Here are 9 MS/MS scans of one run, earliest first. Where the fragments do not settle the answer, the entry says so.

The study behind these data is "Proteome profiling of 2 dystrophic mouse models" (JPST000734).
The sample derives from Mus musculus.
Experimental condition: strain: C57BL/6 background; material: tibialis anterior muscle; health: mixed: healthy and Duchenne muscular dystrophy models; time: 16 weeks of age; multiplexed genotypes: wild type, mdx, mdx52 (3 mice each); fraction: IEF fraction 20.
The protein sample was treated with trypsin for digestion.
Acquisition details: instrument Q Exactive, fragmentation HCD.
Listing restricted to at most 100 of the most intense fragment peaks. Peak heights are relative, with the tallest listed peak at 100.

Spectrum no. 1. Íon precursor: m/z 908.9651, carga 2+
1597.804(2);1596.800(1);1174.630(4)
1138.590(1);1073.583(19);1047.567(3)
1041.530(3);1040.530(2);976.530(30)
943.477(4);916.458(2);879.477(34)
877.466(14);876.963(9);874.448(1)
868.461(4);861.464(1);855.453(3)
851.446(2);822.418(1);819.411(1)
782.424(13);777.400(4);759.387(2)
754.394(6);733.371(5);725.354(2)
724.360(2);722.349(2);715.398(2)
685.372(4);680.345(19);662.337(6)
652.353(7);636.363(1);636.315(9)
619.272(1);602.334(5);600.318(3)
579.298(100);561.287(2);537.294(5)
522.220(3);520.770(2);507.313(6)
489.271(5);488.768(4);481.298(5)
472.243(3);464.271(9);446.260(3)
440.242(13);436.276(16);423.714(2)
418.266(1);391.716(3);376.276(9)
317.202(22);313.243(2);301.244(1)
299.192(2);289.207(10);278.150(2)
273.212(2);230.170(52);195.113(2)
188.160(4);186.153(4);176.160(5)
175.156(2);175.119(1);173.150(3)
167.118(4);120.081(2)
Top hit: [TMT6plex]-SFDTPPPPM[Oxidation]D[Dehydrated]EK[TMT6plex]
How sure: 0.45
Not ruled out: [TMT6plex]-SFDTPPPP[Oxidation]MD[Dehydrated]EK[TMT6plex] (confidence 0.30); [TMT6plex]-SFDTPPP[Oxidation]PMD[Dehydrated]EK[TMT6plex] (confidence 0.10); [TMT6plex]-SFDTPPPPM[Oxidation]DE[Dehydrated]K[TMT6plex] (confidence 0.05)
Precursor neutral mass: 1815.916 Da
Interpreted peaks under the best match: 376.276 = y1 +K[TMT6plex] | 602.334 = y3 +D[Dehydrated]E | 943.477 = y6 +PPM[Oxidation] | 472.243 = y6²⁺ | 1040.530 = y7 +P | 520.770 = y7²⁺ | 317.202 = b1 +[TMT6plex]-S | 464.271 = b2 +F | 579.298 = b3 +D | 680.345 = b4 +T | 777.400 = b5 +P | 874.448 = b6 +P | 685.372 = y4-CH4SO | 782.424 = y5-CH4SO | 879.477 = y6-CH4SO | 440.242 = y6-CH4SO²⁺ | 976.530 = y7-CH4SO | 488.768 = y7-CH4SO²⁺ | 1073.583 = y8-CH4SO | 1174.630 = y9-CH4SO | 446.260 = b2-H2O | 561.287 = b3-H2O | 662.337 = b4-H2O | 759.387 = b5-H2O | 289.207 = a1 | 436.276 = a2 | 652.353 = a4 | 876.963 = precursor-CH4SO²⁺ | 167.118 = internal PP-CO | 195.113 = internal PP | 120.081 = Imm-F | 230.170 = whole tag | 877.466 = precursor-CH4SO²⁺+i | 1041.530 = y7+i

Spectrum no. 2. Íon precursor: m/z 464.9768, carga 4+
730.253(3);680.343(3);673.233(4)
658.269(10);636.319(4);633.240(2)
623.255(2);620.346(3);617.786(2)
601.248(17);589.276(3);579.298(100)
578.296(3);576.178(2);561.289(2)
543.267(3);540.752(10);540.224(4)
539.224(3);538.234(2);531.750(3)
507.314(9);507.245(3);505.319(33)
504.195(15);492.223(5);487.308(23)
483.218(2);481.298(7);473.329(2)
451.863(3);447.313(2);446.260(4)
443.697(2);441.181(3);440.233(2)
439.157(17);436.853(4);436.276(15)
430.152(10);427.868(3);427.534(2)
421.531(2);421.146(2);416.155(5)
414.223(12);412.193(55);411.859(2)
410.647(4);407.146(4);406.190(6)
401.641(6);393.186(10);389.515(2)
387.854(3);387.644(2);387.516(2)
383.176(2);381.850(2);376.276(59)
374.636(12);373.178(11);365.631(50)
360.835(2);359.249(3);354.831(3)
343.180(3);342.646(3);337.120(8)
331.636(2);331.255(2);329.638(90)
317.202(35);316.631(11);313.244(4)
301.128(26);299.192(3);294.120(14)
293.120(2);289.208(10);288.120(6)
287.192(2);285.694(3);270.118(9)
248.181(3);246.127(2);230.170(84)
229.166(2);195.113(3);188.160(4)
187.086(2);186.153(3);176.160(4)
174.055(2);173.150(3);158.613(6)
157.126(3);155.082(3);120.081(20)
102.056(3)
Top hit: [TMT6plex]-SFDTPPPPMDEK[TMT6plex] + a calcium ion in place of two protons (+37.947 Da) (site open)
How sure: 0.90
Precursor neutral mass: 1855.878 Da
Interpreted peaks: 376.276 = y1 +K[TMT6plex] | 505.319 = y2 +E | 443.697 = y5²⁺ +PMD[Cation:Ca] | 492.223 = y6²⁺ +P | 540.752 = y7²⁺ +P | 589.276 = y8²⁺ +P | 317.202 = b1 +[TMT6plex]-S | 579.298 = b3 +FD | 680.343 = b4 +T | 359.249 = y1-NH3 | 487.308 = y2-H2O | 483.218 = y6-H2O²⁺ | 446.260 = b2-H2O | 561.289 = b3-H2O | 289.208 = a1 | 436.276 = a2 | 576.178 = internal PPPMD[Cation:Ca] | 673.233 = internal PPPPMD[Cation:Ca] | 102.056 = Imm-E | 120.081 = Imm-F | 230.170 = whole tag

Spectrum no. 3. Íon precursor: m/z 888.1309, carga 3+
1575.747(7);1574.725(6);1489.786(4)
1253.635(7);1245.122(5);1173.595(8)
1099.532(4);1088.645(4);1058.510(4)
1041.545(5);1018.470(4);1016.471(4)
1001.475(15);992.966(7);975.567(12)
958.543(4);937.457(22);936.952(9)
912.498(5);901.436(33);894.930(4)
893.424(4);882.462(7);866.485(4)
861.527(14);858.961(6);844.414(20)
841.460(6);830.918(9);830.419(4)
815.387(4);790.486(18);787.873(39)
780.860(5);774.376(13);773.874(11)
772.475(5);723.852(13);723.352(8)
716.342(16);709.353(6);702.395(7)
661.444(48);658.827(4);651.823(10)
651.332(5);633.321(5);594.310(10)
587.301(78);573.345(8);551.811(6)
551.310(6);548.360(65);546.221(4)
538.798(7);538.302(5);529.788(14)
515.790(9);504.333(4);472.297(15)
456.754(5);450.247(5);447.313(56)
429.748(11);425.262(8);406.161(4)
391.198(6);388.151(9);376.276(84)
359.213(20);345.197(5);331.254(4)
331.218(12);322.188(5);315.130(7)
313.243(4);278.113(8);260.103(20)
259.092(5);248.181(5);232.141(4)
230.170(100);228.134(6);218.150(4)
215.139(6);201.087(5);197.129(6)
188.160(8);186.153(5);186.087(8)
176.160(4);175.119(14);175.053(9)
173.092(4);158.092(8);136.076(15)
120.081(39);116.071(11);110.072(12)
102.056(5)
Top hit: [TMT6plex]-ELTERAEDEEE[Methyl]INAELTAK[TMT6plex]
How sure: 0.50
Not ruled out: [TMT6plex]-ELTERAEDEE[Methyl]EINAELTAK[TMT6plex] (confidence 0.25); [TMT6plex]-ELTERAEDE[Methyl]EEINAELTAK[TMT6plex] (confidence 0.15)
Precursor neutral mass: 2661.371 Da
Interpreted peaks under the best match: 376.276 = y1 +K[TMT6plex] | 447.313 = y2 +A | 548.360 = y3 +T | 661.444 = y4 +L | 790.486 = y5 +E | 861.527 = y6 +A | 975.567 = y7 +N | 1088.645 = y8 +I | 1489.786 = y11 +EEE[Methyl] | 359.213 = b1 +[TMT6plex]-E | 472.297 = b2 +L | 573.345 = b3 +T | 429.748 = b5²⁺ +ER | 529.788 = b7²⁺ +AE | 1173.595 = b8 +D | 587.301 = b8²⁺ | 651.823 = b9²⁺ +E | 716.342 = b10²⁺ +E | 1574.725 = b11 +E[Methyl] | 787.873 = b11²⁺ | 844.414 = b12²⁺ +I | 901.436 = b13²⁺ +N | 936.952 = b14²⁺ +A | 1001.475 = b15²⁺ +E | 772.475 = y5-H2O | 958.543 = y7-NH3 | 841.460 = b5-NH3 | 912.498 = b6-NH3 | 456.754 = b6-NH3²⁺ | 1041.545 = b7-NH3 | 992.966 = b15-NH3²⁺ | 1099.532 = b17-H2O²⁺ | 331.218 = a1 | 882.462 = precursor-NH3³⁺ | 158.092 = internal NA-CO | 173.092 = internal TA | 186.087 = internal NA | 197.129 = internal LT-H2O | 201.087 = internal AE | 215.139 = internal LT | 228.134 = internal IN | 259.092 = internal EE | 315.130 = internal NAE | 102.056 = Imm-E | 230.170 = whole tag

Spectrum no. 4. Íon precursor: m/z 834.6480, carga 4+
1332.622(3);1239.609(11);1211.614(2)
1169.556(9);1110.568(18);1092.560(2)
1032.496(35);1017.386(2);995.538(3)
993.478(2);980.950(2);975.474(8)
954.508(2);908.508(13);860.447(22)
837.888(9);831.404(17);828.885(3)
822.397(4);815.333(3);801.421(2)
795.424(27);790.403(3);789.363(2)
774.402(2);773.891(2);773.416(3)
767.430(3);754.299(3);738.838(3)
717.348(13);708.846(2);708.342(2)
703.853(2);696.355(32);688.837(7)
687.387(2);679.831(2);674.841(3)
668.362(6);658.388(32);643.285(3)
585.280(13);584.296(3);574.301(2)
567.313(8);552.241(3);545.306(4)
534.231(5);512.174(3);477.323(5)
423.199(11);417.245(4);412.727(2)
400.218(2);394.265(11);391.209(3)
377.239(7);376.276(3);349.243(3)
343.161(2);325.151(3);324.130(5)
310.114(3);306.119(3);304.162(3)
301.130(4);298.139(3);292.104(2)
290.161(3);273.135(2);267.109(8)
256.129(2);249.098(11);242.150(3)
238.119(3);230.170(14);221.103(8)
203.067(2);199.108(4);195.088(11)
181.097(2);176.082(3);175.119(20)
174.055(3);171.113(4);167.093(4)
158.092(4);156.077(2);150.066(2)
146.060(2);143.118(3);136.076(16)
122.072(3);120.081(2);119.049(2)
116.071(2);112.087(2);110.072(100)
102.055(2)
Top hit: [TMT6plex]-FW[Trp->Kynurenin]EVISDEHGIDPTGSYHGDSDLQLER
How sure: 0.90
Share of listed intensity explained: 85%
Bonds covered: 25 of 26
Precursor neutral mass: 3334.563 Da
Interpreted peaks: 175.119 = y1 +R | 304.162 = y2 +E | 417.245 = y3 +L | 545.306 = y4 +Q | 658.388 = y5 +L | 773.416 = y6 +D | 860.447 = y7 +S | 975.474 = y8 +D | 1032.496 = y9 +G | 1169.556 = y10 +H | 585.280 = y10²⁺ | 1332.622 = y11 +Y | 738.838 = y13²⁺ +GS | 789.363 = y14²⁺ +T | 837.888 = y15²⁺ +P | 377.239 = b1 +[TMT6plex]-F | 567.313 = b2 +W[Trp->Kynurenin] | 696.355 = b3 +E | 795.424 = b4 +V | 908.508 = b5 +I | 995.538 = b6 +S | 1110.568 = b7 +D | 1239.609 = b8 +E | 688.837 = b9²⁺ +H | 717.348 = b10²⁺ +G | 773.891 = b11²⁺ +I | 831.404 = b12²⁺ +D | 158.092 = y1-NH3 | 400.218 = y3-NH3 | 828.885 = y15-H2O²⁺ | 1092.560 = b7-H2O | 679.831 = b9-H2O²⁺ | 708.342 = b10-H2O²⁺ | 822.397 = b12-H2O²⁺ | 993.478 = b16-H2O²⁺ | 349.243 = a1 | 668.362 = a3 | 767.430 = a4 | 1211.614 = a8 | 143.118 = internal GI-CO | 167.093 = internal HG-CO | 171.113 = internal GI | 181.097 = internal PT-H2O | 195.088 = internal HG | 199.108 = internal PT | 203.067 = internal SD | 238.119 = internal PTG-H2O | 242.150 = internal LQ | 249.098 = internal EH-H2O | 256.129 = internal PTG | 267.109 = internal EH | 273.135 = internal YH-CO | 301.130 = internal YH | 306.119 = internal EHG-H2O | 310.114 = internal HGD | 324.130 = internal EHG | 343.161 = internal PTGS | 423.199 = internal HGID | 643.285 = internal PTGSYH | 102.055 = Imm-E | 110.072 = Imm-H | 112.087 = Imm-R-NH3 | 120.081 = Imm-F | 136.076 = Imm-Y | 230.170 = whole tag | 708.846 = b10-H2O²⁺+i

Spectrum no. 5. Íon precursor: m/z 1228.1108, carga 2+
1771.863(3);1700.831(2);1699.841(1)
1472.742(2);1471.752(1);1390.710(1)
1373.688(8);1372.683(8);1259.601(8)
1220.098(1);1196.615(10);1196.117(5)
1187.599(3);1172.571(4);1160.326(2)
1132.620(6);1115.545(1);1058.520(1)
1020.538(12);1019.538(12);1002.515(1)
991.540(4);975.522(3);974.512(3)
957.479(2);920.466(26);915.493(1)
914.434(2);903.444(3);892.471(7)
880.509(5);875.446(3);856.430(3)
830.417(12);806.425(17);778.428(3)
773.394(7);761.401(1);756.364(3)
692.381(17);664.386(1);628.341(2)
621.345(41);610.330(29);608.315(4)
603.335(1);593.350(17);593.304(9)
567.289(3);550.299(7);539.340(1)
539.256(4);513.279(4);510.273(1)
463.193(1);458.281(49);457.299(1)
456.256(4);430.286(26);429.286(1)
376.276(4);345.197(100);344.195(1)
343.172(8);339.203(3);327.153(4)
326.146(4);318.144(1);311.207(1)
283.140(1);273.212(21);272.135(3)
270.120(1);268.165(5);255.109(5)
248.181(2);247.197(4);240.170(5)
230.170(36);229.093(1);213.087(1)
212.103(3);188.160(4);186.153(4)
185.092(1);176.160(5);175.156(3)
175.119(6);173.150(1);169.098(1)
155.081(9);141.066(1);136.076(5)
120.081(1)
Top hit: [TMT6plex]-DLYANNVLSGGTTM[Oxidation]YPGIAD[Dehydrated]R
How sure: 0.90
Share of listed intensity explained: 80%
Bonds covered: 15 of 20
Precursor neutral mass: 2454.207 Da
Interpreted peaks: 175.119 = y1 +R | 272.135 = y2 +D[Dehydrated] | 343.172 = y3 +A | 456.256 = y4 +I | 513.279 = y5 +G | 610.330 = y6 +P | 773.394 = y7 +Y | 345.197 = b1 +[TMT6plex]-D | 458.281 = b2 +L | 621.345 = b3 +Y | 692.381 = b4 +A | 806.425 = b5 +N | 920.466 = b6 +N | 1019.538 = b7 +V | 1132.620 = b8 +L | 255.109 = y2-NH3 | 326.146 = y3-NH3 | 593.304 = y6-NH3 | 756.364 = y7-NH3 | 856.430 = y8-CH4SO | 957.479 = y9-CH4SO | 1058.520 = y10-CH4SO | 1115.545 = y11-CH4SO | 1172.571 = y12-CH4SO | 1259.601 = y13-CH4SO | 1372.683 = y14-CH4SO | 1471.752 = y15-CH4SO | 1699.841 = y17-CH4SO | 603.335 = b3-H2O | 903.444 = b6-NH3 | 1002.515 = b7-NH3 | 430.286 = a2 | 593.350 = a3 | 664.386 = a4 | 778.428 = a5 | 892.471 = a6 | 991.540 = a7 | 1196.117 = precursor-CH4SO²⁺ | 155.081 = internal PG | 229.093 = internal NN | 268.165 = internal PGI | 318.144 = internal YPG | 339.203 = internal PGIA | 463.193 = internal YANN | 136.076 = Imm-Y | 230.170 = whole tag | 1020.538 = b7+i | 1196.615 = precursor-CH4SO²⁺+i | 1373.688 = y14-CH4SO+i | 1472.742 = y15-CH4SO+i

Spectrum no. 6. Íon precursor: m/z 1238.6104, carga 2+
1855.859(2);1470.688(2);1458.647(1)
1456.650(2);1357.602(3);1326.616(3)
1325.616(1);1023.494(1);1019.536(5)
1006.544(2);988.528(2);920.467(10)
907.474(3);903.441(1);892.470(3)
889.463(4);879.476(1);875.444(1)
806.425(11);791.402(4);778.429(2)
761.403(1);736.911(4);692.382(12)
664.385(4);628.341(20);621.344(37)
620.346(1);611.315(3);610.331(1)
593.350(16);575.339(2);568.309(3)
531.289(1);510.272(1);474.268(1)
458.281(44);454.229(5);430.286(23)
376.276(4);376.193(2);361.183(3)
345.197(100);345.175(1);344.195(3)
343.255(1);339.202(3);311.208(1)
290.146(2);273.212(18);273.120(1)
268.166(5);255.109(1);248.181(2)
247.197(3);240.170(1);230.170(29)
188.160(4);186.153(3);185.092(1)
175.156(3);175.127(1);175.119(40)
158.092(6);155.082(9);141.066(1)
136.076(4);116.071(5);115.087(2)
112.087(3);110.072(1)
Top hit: [TMT6plex]-DLYANTVLSGGTTM[Dioxidation]YPGIADR
How sure: 0.20
Not ruled out: [TMT6plex]-DLYANTVLSGGTTM[Dioxidation]YPGLADR (confidence 0.10)
Precursor neutral mass: 2475.206 Da
Interpreted peaks under the best match: 175.119 = y1 +R | 290.146 = y2 +D | 361.183 = y3 +A | 474.268 = y4 +I | 531.289 = y5 +G | 628.341 = y6 +P | 791.402 = y7 +Y | 1357.602 = y13 | 1470.688 = y14 +L | 345.197 = b1 +[TMT6plex]-D | 458.281 = b2 +L | 621.344 = b3 +Y | 692.382 = b4 +A | 806.425 = b5 +N | 907.474 = b6 +T | 1006.544 = b7 +V | 158.092 = y1-NH3 | 273.120 = y2-NH3 | 610.331 = y6-H2O | 611.315 = y6-NH3 | 889.463 = b6-H2O | 988.528 = b7-H2O | 430.286 = a2 | 593.350 = a3 | 664.385 = a4 | 778.429 = a5 | 879.476 = a6 | 155.082 = internal PG | 268.166 = internal PGI | 339.202 = internal PGIA | 454.229 = internal PGIAD | 112.087 = Imm-R-NH3 | 136.076 = Imm-Y | 230.170 = whole tag

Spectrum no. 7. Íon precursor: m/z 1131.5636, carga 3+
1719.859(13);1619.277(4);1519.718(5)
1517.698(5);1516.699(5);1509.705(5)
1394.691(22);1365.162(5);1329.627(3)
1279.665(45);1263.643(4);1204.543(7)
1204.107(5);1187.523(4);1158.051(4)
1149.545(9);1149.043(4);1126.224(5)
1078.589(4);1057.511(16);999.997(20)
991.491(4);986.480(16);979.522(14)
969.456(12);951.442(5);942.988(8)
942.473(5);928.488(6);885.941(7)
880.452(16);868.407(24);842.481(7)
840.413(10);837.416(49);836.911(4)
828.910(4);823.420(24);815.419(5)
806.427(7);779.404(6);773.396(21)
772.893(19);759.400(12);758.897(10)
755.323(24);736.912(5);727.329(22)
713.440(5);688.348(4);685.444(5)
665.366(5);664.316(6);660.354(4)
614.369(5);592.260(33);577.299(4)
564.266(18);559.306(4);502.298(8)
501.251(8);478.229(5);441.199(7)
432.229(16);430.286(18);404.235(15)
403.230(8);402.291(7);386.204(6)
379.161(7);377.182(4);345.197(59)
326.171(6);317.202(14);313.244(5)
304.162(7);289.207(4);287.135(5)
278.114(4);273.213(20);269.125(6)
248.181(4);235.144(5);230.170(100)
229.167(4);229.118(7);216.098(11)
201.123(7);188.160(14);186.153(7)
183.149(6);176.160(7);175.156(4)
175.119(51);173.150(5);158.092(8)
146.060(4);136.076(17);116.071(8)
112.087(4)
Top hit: [TMT6plex]-DSC[Carbamidomethyl]YLTW[Dioxidation]K[TMT6plex]EPLDDGGSVVTNYVVER
How sure: 0.90
Share of listed intensity explained: 72%
Bonds covered: 22 of 24
Precursor neutral mass: 3391.669 Da
Interpreted peaks: 175.119 = y1 +R | 304.162 = y2 +E | 403.230 = y3 +V | 502.298 = y4 +V | 665.366 = y5 +Y | 779.404 = y6 +N | 880.452 = y7 +T | 979.522 = y8 +V | 1078.589 = y9 +V | 1279.665 = y12 +GGS | 1394.691 = y13 +D | 1509.705 = y14 +D | 1719.859 = y16 +PL | 345.197 = b1 +[TMT6plex]-D | 432.229 = b2 +S | 592.260 = b3 +C[Carbamidomethyl] | 755.323 = b4 +Y | 868.407 = b5 +L | 969.456 = b6 +T | 1187.523 = b7 +W[Dioxidation] | 772.893 = b8²⁺ +K[TMT6plex] | 837.416 = b9²⁺ +E | 885.941 = b10²⁺ +P | 999.997 = b12²⁺ +LD | 1057.511 = b13²⁺ +D | 1158.051 = b16²⁺ +GGS | 158.092 = y1-NH3 | 287.135 = y2-NH3 | 386.204 = y3-NH3 | 1204.107 = y19-NH3²⁺ | 951.442 = b6-H2O | 828.910 = b9-NH3²⁺ | 991.491 = b12-NH3²⁺ | 1149.043 = b16-H2O²⁺ | 1149.545 = b16-NH3²⁺ | 317.202 = a1 | 404.235 = a2 | 564.266 = a3 | 727.329 = a4 | 840.413 = a5 | 201.123 = internal VT | 216.098 = internal TN | 229.118 = internal LD | 278.114 = internal NY | 326.171 = internal PLD | 377.182 = internal NYV | 379.161 = internal TNY | 441.199 = internal PLDD | 478.229 = internal VTNY | 806.427 = internal TW[Dioxidation]K[TMT6plex]E | 112.087 = Imm-R-NH3 | 136.076 = Imm-Y | 230.170 = whole tag | 773.396 = b8²⁺+i

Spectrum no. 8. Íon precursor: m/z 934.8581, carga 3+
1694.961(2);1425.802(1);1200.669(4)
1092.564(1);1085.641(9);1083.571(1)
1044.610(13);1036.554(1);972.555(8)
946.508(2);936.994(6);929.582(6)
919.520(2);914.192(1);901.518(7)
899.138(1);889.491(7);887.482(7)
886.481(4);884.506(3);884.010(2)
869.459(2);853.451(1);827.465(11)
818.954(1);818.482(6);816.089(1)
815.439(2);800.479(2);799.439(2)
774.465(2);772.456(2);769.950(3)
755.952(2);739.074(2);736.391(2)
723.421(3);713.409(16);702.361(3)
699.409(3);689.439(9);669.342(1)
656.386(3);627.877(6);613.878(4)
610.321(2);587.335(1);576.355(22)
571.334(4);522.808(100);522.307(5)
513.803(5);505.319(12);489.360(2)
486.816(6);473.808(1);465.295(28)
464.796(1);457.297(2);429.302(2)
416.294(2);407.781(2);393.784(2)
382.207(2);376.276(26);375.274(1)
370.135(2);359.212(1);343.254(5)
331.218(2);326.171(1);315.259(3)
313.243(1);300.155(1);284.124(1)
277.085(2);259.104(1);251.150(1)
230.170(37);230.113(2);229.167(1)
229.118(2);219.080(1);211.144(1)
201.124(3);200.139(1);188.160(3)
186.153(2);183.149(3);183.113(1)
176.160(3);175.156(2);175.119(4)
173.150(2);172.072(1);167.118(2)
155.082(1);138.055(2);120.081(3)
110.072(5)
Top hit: [TMT6plex]-LNK[TMT6plex]DDPIGNIN[Deamidated]LAM[Oxidation]EIAEK[TMT6plex]
How sure: 0.98
Share of listed intensity explained: 75%
Bonds covered: 18 of 18
Precursor neutral mass: 2801.552 Da
Interpreted peaks: 376.276 = y1 +K[TMT6plex] | 505.319 = y2 +E | 576.355 = y3 +A | 689.439 = y4 +I | 818.482 = y5 +E | 1036.554 = y7 +AM[Oxidation] | 343.254 = b1 +[TMT6plex]-L | 457.297 = b2 +N | 407.781 = b3²⁺ +K[TMT6plex] | 929.582 = b4 +D | 465.295 = b4²⁺ | 1044.610 = b5 +D | 522.808 = b5²⁺ | 571.334 = b6²⁺ +P | 627.877 = b7²⁺ +I | 656.386 = b8²⁺ +G | 1425.802 = b9 +N | 713.409 = b9²⁺ | 769.950 = b10²⁺ +I | 827.465 = b11²⁺ +N[Deamidated] | 884.010 = b12²⁺ +L | 919.520 = b13²⁺ +A | 901.518 = y6-CH4SO | 972.555 = y7-CH4SO | 1085.641 = y8-CH4SO | 1200.669 = y9-CH4SO | 1694.961 = y14-CH4SO | 513.803 = b5-H2O²⁺ | 818.954 = b11-NH3²⁺ | 315.259 = a1 | 429.302 = a2 | 172.072 = internal GN | 183.149 = internal PI-CO | 201.124 = internal IN[Deamidated]-CO | 211.144 = internal PI | 219.080 = internal AM[Oxidation] | 229.118 = internal IN[Deamidated] | 277.085 = internal M[Oxidation]E | 300.155 = internal N[Deamidated]LA | 326.171 = internal DPI | 382.207 = internal PIGN | 587.335 = internal NK[TMT6plex]D | 610.321 = internal PIGNIN[Deamidated] | 702.361 = internal NK[TMT6plex]DD | 230.170 = whole tag | 884.506 = b12²⁺+i

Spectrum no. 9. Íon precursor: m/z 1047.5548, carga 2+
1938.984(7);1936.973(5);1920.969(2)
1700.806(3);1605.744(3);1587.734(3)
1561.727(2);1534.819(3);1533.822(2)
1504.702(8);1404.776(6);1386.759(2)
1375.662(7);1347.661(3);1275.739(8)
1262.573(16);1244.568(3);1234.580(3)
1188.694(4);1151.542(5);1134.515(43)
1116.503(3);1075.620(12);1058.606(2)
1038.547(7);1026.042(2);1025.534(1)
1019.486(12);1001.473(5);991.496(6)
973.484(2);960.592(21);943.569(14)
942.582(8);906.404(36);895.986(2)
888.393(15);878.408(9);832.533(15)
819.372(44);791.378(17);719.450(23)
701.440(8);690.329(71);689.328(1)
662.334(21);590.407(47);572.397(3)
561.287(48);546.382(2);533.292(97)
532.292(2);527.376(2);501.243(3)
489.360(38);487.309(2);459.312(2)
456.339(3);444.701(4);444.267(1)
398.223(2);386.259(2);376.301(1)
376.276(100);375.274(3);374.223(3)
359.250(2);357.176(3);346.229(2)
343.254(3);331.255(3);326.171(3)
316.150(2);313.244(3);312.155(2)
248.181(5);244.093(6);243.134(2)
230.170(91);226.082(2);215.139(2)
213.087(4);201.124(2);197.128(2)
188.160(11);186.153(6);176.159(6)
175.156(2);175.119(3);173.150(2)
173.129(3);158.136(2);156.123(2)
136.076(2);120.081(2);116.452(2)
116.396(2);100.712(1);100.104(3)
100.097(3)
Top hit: [TMT6plex]-N[Ammonia-loss]AYEESLDQLETLK[TMT6plex]
How sure: 0.75
Precursor neutral mass: 2093.095 Da
Interpreted peaks: 376.276 = y1 +K[TMT6plex] | 489.360 = y2 +L | 590.407 = y3 +T | 719.450 = y4 +E | 832.533 = y5 +L | 960.592 = y6 +Q | 1075.620 = y7 +D | 1188.694 = y8 +L | 1275.739 = y9 +S | 1404.776 = y10 +E | 1533.822 = y11 +E | 398.223 = b2 +[TMT6plex]-N[Ammonia-loss]A | 561.287 = b3 +Y | 690.329 = b4 +E | 819.372 = b5 +E | 906.404 = b6 +S | 1019.486 = b7 +L | 1134.515 = b8 +D | 1262.573 = b9 +Q | 1375.662 = b10 +L | 1504.702 = b11 +E | 1605.744 = b12 +T | 359.250 = y1-NH3 | 572.397 = y3-H2O | 701.440 = y4-H2O | 942.582 = y6-H2O | 943.569 = y6-NH3 | 1386.759 = y10-H2O | 888.393 = b6-H2O | 1001.473 = b7-H2O | 1116.503 = b8-H2O | 1244.568 = b9-H2O | 1587.734 = b12-H2O | 1700.806 = b13-H2O | 533.292 = a3 | 662.334 = a4 | 791.378 = a5 | 878.408 = a6 | 991.496 = a7 | 1234.580 = a9 | 1347.661 = a10 | 1038.547 = precursor-H2O²⁺ | 173.129 = internal SL-CO | 197.128 = internal TL-H2O | 201.124 = internal SL | 215.139 = internal TL | 243.134 = internal LE | 244.093 = internal DQ | 316.150 = internal SLD | 357.176 = internal LDQ | 136.076 = Imm-Y | 230.170 = whole tag | 1534.819 = y11+i